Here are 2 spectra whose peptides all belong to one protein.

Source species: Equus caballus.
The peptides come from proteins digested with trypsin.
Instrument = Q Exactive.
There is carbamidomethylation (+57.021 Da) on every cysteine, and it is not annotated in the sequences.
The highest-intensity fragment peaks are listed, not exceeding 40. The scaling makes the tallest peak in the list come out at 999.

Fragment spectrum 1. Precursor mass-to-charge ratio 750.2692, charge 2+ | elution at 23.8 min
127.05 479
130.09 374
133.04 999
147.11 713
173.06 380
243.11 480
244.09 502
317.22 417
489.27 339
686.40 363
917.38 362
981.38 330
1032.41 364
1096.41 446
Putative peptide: GDACDDDM(ox)DGDGIK, confident
Peaks accounted for: 147.11: y1 | 317.22: y3 | 489.27: y5 | 981.38: y9 | 1096.41: y10 | 173.06: b2 | 244.09: b3 | 130.09: y1-17 | 917.38: y9-64 | 1032.41: y10-64 | 133.04: immonium C(cam)

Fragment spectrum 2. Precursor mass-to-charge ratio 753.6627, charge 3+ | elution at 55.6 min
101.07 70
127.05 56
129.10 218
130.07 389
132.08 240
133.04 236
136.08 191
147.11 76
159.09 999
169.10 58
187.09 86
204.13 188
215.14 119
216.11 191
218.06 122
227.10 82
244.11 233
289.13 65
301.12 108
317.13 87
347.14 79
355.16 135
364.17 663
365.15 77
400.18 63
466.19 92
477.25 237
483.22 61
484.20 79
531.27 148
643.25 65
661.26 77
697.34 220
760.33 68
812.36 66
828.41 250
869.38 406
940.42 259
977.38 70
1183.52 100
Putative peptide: QGDVTCVCGVGWAGDGYICGK, confident
Peaks accounted for: 147.11: y1 | 204.13: y2 | 364.17: y3 | 477.25: y4 | 697.34: y6 | 812.36: y7 | 869.38: y8 | 940.42: y9 | 1183.52: y11 | 301.12: b3 | 400.18: b4 | 661.26: b6 | 760.33: b7 | 977.38: b9 | 129.10: y1-18 | 347.14: y3-17 | 483.22: b5-18 | 484.20: b5-17 | 643.25: b6-18 | 101.07: a1 | 216.11: internal GW-28 | 218.06: internal CG | 244.11: internal GW | 317.13: internal VCG | 133.04: immonium C(cam) | 136.08: immonium Y | 159.09: immonium W

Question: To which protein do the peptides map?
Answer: Thrombospondin-4 (THBS4, F7E0P3).

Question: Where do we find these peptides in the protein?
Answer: QGDVTCVCGVGWAGDGYICGK (443-463), GDACDDDMDGDGIK (563-576).

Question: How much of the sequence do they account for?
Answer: The sequence coverage is 35 of 961 residues, equal to 4%.